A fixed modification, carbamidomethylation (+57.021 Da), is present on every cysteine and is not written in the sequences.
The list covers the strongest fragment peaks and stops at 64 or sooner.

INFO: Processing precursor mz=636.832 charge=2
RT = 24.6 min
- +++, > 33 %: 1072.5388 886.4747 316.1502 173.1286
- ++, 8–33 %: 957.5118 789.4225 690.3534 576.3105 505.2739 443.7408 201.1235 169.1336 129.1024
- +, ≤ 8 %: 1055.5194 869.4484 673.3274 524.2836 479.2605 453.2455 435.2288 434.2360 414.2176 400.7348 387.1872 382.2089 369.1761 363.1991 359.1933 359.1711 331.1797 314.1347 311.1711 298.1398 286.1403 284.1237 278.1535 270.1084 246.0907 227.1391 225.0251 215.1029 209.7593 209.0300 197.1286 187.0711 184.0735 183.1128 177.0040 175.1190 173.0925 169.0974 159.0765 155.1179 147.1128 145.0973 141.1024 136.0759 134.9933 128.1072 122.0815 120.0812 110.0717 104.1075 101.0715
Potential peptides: {"TVDAPVNAAASTR": "high"}
Formula: C52H89N17O20
Intensity explained: 84%
Backbone bonds with an ion: 10 of 12
Residues the ladder does not order: T1-V2, S11-T12
Peak identities: a2 at 173.1286, y9 at 886.4747, b3 at 316.1502, y11 at 1072.5388, b2 at 201.1235, y7 at 690.3534, y10 at 957.5118, y9(2+) at 443.7408, internal PV-CO at 169.1336, y5 at 505.2739, y8 at 789.4225, y6 at 576.3105, y1 at 175.1190, internal PV at 197.1286, y4 at 434.2360, internal PVN at 311.1711, b4 at 387.1872, internal APVN at 382.2089, y3 at 363.1991, b3-H2O at 298.1398, y9-NH3 at 869.4484, y10(2+) at 479.2605, internal AS at 159.0765, internal PVNAA at 453.2455, internal AP at 169.0974, internal VD at 215.1029, b4-H2O at 369.1761, y9-NH3(2+) at 435.2288, internal DAP at 284.1237, internal DA at 187.0711, a4 at 359.1933, y11-NH3 at 1055.5194, y7-NH3 at 673.3274, internal AP-CO at 141.1024, internal PVNAAA at 524.2836, b2-H2O at 183.1128, internal VDA at 286.1403

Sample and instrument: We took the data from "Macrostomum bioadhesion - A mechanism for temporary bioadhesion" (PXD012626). Origin (species): Macrostomum lignano. Conditions of this sample: strain: DV1. Proteolysis: trypsin. The fragmentation method was HCD, and the measurements were made on Q Exactive.